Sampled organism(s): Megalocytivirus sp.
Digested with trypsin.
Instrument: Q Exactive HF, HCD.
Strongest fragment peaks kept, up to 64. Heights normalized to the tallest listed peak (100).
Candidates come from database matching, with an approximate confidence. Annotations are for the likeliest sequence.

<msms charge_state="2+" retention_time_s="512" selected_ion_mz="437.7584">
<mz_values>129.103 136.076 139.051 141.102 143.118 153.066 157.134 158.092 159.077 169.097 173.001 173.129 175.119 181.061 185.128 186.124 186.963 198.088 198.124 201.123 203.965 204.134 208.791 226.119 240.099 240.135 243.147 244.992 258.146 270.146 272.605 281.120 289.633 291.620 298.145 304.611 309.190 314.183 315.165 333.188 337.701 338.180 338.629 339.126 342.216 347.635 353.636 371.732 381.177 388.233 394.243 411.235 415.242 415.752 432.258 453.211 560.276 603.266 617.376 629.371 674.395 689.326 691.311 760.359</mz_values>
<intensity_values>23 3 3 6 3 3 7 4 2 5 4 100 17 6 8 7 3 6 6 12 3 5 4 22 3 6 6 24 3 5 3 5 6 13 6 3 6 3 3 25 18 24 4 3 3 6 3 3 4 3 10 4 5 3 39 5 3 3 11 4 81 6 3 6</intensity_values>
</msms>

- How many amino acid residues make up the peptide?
  It contains 8 residues.

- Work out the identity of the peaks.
  175.119 y1 +R, 333.188 y3 +GT, 432.258 y4 +V, 617.376 y5 +K(cam), 309.190 y5²⁺, 674.395 y6 +G, 337.701 y6²⁺, 394.243 y7²⁺ +L, 201.123 b2 +SL, 258.146 b3 +G, 158.092 y1-NH3, 240.135 b3-H2O, 173.129 a2, 159.077 GT internal, 243.147 GK(cam) internal, 342.216 GK(cam)V internal

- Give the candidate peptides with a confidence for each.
  SLGK(cam)VGTR
Assignment confidence: 0.90

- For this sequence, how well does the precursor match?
  theoretical_mz=437.7589; error=-1.1 ppm.

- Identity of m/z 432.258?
  m/z 432.258 represents y4, namely the last 4 residues (VGTR), charge 1+.

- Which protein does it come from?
  Albumin (ALB, P02769, Bos taurus), residues 452 to 459.

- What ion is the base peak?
  The peak at m/z 173.129 is assigned to a2, which represents the first 2 residues (SL), charge 1+, minus CO.